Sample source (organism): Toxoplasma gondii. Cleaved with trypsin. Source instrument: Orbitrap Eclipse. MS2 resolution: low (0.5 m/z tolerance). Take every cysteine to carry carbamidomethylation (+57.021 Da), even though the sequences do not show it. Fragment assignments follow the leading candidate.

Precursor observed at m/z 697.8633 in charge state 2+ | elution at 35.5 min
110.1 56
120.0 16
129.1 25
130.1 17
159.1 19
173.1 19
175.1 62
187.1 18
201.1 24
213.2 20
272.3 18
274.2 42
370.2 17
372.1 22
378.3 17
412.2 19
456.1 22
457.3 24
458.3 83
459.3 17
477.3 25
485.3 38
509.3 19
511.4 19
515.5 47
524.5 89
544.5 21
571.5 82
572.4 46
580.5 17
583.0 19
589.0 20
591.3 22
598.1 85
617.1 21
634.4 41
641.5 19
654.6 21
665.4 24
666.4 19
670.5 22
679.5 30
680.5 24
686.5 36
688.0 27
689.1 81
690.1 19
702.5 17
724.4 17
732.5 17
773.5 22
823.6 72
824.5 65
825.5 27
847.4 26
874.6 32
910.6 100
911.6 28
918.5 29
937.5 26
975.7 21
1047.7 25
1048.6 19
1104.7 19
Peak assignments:
- y1, 175.1
- y2, 274.2
- y4, 458.3
- y5, 571.5
- y6, 686.5
- y7, 823.6
- y8, 910.6
- y8^2, 456.1
- y9, 1047.7
- y9^2, 524.5
- y10^2, 598.1
- y11^2, 654.6
- b2, 201.1
- b4, 485.3
- b8, 937.5
- a2, 173.1
- a4, 457.3
- a5, 544.5
- p-H2O^2, 689.1
- imm H, 110.1
- y4 isotope, 459.3
- y8 isotope, 911.6
- y9 isotope, 1048.6
Sequence: SLFHSHDIPSVR, 0.99
PTMs: none; Precursor error: +1.3 ppm; From protein: Cytochrome c1, heme protein (TGME49_246540, A0A125YTU2); Taxon: Toxoplasma gondii; Observed mass: 1393.712 Da; Order taken from the database: P9-S10